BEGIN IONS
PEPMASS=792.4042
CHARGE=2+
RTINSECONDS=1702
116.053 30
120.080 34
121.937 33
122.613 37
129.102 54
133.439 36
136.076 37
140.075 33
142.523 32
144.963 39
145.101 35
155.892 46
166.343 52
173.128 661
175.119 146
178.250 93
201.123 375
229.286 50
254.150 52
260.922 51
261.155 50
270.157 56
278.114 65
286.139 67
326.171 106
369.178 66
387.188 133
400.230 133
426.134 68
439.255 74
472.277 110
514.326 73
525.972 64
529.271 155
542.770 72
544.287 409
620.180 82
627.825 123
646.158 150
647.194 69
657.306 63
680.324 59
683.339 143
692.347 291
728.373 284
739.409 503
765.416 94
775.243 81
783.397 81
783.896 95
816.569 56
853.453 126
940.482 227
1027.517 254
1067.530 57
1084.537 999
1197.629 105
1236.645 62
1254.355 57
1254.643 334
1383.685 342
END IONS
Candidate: TVEGLGSSNPIEN(-nh3)KR (75%); anything else (25%)
Marked peaks: {"a(2)": 173.128, "y(1)": 175.119, "b(2)": 201.123, "internal VEG": 286.139, "b(4)-18": 369.178, "b(4)": 387.188, "y(3)": 400.230, "y(4)": 529.271, "y(10)^2": 542.770, "y(12)^2": 627.825, "y(13)-18^2": 683.339, "y(13)^2": 692.347, "y(6)": 739.409, "prec-18^2": 783.397, "prec-17^2": 783.896, "y(7)": 853.453, "y(8)": 940.482, "y(9)": 1027.517, "y(10)": 1084.537, "y(11)": 1197.629, "y(12)": 1254.643, "y(13)": 1383.685}

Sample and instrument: Biological source: Prevotella intermedia ATCC 25611 = DSM 20706. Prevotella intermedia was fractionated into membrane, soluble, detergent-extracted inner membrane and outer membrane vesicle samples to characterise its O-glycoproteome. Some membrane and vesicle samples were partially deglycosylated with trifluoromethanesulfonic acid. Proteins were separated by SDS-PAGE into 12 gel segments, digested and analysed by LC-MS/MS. Conditions of this sample: strain: ATCC 25611. Cleaved with trypsin. Data acquired on Orbitrap Fusion Lumos.